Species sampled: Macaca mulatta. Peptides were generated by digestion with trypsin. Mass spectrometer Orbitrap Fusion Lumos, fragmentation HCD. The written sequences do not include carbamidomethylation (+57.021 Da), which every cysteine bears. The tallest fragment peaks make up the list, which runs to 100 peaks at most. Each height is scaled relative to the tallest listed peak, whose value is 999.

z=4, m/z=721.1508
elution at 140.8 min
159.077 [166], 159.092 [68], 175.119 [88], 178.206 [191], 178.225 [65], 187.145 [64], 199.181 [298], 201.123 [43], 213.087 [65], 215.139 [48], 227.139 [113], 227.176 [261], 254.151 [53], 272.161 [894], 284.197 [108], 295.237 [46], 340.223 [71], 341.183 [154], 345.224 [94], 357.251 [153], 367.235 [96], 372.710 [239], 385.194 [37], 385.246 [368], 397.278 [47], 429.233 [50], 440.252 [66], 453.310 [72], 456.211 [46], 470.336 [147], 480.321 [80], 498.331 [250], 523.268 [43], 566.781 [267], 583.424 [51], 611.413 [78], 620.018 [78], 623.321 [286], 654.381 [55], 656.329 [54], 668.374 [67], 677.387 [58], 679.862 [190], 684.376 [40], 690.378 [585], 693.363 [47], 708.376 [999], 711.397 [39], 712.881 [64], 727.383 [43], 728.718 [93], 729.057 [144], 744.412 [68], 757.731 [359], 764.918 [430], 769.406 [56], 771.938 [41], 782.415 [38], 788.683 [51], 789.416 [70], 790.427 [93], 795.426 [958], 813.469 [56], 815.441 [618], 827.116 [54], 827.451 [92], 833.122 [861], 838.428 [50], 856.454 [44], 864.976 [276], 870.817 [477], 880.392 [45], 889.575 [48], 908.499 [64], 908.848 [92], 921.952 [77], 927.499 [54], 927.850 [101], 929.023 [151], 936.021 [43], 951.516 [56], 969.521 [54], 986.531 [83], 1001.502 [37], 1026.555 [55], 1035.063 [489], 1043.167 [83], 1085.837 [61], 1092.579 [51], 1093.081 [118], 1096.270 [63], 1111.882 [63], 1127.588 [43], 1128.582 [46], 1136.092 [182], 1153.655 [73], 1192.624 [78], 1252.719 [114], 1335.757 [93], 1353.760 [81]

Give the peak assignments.
- 159.08: b2
- 159.09: imm(W)
- 175.12: y1
- 187.15: internal TI-CO
- 199.18: internal LL-CO
- 201.12: internal LS
- 213.09: internal DP
- 215.14: internal TI
- 227.18: internal LL
- 254.15: b3-H2O
- 272.16: b3
- 284.20: internal GLL
- 341.18: internal PDK
- 345.22: y3
- 357.25: a4
- 367.24: b4-H2O
- 372.71: y7²⁺
- 385.25: b4
- 429.23: internal LLSD
- 440.25: internal PDKV
- 456.21: internal DPDK
- 470.34: a5
- 480.32: b5-H2O
- 498.33: b5
- 523.27: y9²⁺
- 566.78: y10²⁺
- 611.41: b6
- 623.32: y11²⁺
- 654.38: internal PDKVTI
- 668.37: b13-H2O²⁺
- 677.39: b13²⁺
- 679.86: y12²⁺
- 690.38: y19³⁺
- 708.38: y13²⁺
- 727.38: y7-NH3
- 728.72: y20³⁺
- 729.06: y20³⁺ iso1
- 744.41: y7
- 757.73: y21³⁺
- 764.92: y14²⁺
- 795.43: y22³⁺
- 813.47: b8
- 815.44: y15²⁺
- 833.12: y23³⁺
- 856.45: y16-NH3²⁺
- 864.98: y16²⁺
- 870.82: y24³⁺
- 929.02: y17²⁺
- 986.53: y18²⁺
- 1026.56: y19-NH3²⁺
- 1035.06: y19²⁺
- 1092.58: y20²⁺
- 1093.08: y20²⁺ iso1
- 1127.59: y21-NH3²⁺
- 1136.09: y21²⁺
- 1153.66: b11
- 1192.62: y22²⁺
- 1252.72: b12
- 1335.76: b13-H2O
- 1353.76: b13

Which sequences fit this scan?
TGLLLLSDPDKVTIGLLSWDGRGEGLR
Estimated confidence: firm, 99%
Other possibilities: none found

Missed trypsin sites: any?
The chain stayed uncut after K11 and R22, which makes 2.

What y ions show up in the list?
y1, y3, y7, y9, y10, y11, y12, y13, y14, y15, y16, y17, y18, y19, y20, y21, y22, y23 and y24.